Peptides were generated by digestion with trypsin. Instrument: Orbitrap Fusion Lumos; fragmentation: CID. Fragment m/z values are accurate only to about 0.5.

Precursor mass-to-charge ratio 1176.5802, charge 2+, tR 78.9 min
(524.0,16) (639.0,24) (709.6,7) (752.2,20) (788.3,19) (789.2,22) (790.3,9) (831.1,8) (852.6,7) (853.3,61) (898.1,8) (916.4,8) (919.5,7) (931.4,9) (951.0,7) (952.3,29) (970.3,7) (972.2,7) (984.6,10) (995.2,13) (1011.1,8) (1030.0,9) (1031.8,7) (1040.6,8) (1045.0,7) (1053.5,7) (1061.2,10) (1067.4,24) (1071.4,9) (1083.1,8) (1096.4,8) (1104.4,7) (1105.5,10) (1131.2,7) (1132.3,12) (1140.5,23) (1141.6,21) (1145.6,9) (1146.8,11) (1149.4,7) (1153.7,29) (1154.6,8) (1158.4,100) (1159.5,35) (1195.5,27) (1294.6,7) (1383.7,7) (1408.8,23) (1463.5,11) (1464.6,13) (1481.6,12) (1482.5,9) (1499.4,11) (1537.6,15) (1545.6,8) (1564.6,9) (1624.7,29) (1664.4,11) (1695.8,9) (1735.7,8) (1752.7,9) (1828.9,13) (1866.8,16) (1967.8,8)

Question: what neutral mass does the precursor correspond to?
Evaluating 2 × (m/z − 1.00728) gives 2351.146 Da.

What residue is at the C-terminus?
Residue: lysine (K).

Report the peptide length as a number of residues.
It has 21 residues.

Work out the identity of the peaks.
y4: 524.0
y6: 752.2
y7: 853.3
y8: 952.3
y9: 1067.4
y10: 1195.5
y11: 1294.6
y12: 1408.8
y13: 1537.6
y14: 1624.7
y15: 1752.7
y16: 1866.8
y17: 1967.8
y17^2: 984.6
b14: 1499.4
b17: 1828.9
y15-17: 1735.7
b11-17: 1140.5
b13-17: 1383.7
b14-18: 1481.6
b16-18: 1695.8
a9: 916.4
y5 or y11-18^2: 639.0
b11-17 iso1: 1141.6
b14-18 iso1: 1482.5

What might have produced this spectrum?
LGTITNQSENVQDVTLDYVDK (almost certain, 99%)